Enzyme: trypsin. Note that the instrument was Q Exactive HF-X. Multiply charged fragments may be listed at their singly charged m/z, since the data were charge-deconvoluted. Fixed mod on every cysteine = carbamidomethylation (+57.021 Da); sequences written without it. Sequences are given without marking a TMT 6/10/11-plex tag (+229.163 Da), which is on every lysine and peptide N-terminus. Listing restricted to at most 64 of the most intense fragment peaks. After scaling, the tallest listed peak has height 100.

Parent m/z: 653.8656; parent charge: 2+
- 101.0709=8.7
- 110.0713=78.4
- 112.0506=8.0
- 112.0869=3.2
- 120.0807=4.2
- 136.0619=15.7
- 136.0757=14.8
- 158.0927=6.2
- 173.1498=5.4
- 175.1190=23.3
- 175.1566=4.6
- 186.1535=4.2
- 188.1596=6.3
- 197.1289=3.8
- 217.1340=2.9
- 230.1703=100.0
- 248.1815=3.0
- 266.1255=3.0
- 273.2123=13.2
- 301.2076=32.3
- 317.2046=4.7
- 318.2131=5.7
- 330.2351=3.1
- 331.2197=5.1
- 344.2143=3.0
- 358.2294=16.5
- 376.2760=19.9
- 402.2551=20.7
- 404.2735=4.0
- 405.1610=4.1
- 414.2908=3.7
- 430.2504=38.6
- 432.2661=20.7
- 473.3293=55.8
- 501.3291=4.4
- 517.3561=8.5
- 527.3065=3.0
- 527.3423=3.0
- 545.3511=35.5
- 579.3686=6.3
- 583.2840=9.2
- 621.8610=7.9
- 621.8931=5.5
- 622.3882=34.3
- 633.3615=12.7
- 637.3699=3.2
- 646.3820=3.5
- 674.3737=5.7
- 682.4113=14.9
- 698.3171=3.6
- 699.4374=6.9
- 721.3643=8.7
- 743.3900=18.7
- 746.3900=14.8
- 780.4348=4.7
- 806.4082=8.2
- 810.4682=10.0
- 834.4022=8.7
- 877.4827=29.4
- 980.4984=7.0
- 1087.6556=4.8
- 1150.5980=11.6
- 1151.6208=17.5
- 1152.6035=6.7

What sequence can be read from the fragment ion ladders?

The precursor at m/z 653.8656, charge 2+, has a neutral mass of 1305.717 Da.

From the C-terminus, the y series, with water plus one proton (19.018) as its origin:
y1 376.2760: +357.2582 = K(+229.16)
y2 473.3293: +97.0533 = P
y3 633.3615: +160.0322 = C(+57.02)
y4 780.4348: +147.0733 = F
y5 877.4827: +97.0479 = P
Intact peptide (MH+) less the final y ion: 429.24 = a gap, perhaps A + E, after taking off the terminal +229.16

From a start of one proton (1.007), the b ions read from the N-terminal end:
b1 301.2076: +300.2003 = A with the terminal +229.16
b2 430.2504: +129.0428 = E
b3 527.3065: +97.0561 = P
b4 674.3737: +147.0672 = F
b5 834.4022: +160.0285 = C(+57.02)
Gap between the last b ion and the whole peptide (MH+, less water): 454.31 = a gap, perhaps K(+229.16) + P

Match: AEPFCPK, calculated mass 1305.716 Da.

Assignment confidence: 0.99
Explained peaks: 120.0807 = Imm-F, 230.1703 = whole tag, 273.2123 = a1, 301.2076 = b1, 376.2760 = y1, 402.2551 = a2, 405.1610 = int PFC, 430.2504 = b2, 473.3293 = y2, 527.3065 = b3, 633.3615 = y3, 646.3820 = a4, 674.3737 = b4, 780.4348 = y4, 806.4082 = a5, 834.4022 = b5, 877.4827 = y5